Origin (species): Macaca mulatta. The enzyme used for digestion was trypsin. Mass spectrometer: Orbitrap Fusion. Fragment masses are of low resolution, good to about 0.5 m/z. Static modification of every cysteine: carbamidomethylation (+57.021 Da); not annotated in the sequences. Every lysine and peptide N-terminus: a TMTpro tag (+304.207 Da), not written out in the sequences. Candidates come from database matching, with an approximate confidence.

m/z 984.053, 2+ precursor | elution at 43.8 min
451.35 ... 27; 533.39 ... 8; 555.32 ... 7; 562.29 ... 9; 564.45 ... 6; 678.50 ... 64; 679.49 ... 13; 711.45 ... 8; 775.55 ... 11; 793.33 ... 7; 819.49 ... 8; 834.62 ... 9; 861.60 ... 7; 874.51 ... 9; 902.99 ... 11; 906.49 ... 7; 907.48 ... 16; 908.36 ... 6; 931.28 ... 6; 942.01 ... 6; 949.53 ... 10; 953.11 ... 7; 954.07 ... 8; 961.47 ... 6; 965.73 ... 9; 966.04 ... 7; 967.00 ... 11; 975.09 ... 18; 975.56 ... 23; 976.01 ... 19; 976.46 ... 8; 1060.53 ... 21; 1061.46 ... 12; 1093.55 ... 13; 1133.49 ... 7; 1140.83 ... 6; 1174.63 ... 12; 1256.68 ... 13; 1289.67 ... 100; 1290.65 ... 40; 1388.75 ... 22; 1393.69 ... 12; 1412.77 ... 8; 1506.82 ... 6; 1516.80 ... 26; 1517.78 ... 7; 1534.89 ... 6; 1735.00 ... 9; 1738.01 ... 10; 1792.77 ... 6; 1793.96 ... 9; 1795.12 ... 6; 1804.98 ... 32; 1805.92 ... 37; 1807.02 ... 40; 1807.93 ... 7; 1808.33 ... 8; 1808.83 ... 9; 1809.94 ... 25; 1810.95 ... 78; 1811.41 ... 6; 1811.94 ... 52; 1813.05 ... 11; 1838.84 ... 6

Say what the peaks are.
451.35,y1
678.50,y3
907.48,y5
1093.55,y7
1256.68,y8
1393.69,y9
1506.82,y10
711.45,b3
874.51,b4
1060.53,b6
1174.63,b7
1289.67,b8
1388.75,b9
1516.80,b10
562.29,y2-NH3
775.55,y4-H2O
975.09,precursor-H2O 2+
976.01,precursor-NH3 2+
679.49,y3 13C
908.36,y5 13C
1061.46,b6 13C
1290.65,b8 13C
1517.78,b10 13C

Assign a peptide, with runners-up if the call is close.
RLHYGENDVQK
P(correct): 0.99

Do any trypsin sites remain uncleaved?
1, after R1.

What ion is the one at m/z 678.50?
The signal at m/z 678.50 corresponds to y3, namely the last 3 residues (VQK), charge 1+.

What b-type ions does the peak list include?
b3, b4, b6, b7, b8, b9 and b10.

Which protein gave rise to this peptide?
Semenogelin II (A0A5F8AN13), residues 471 to 481 (not unique: other genes encoding it, 1).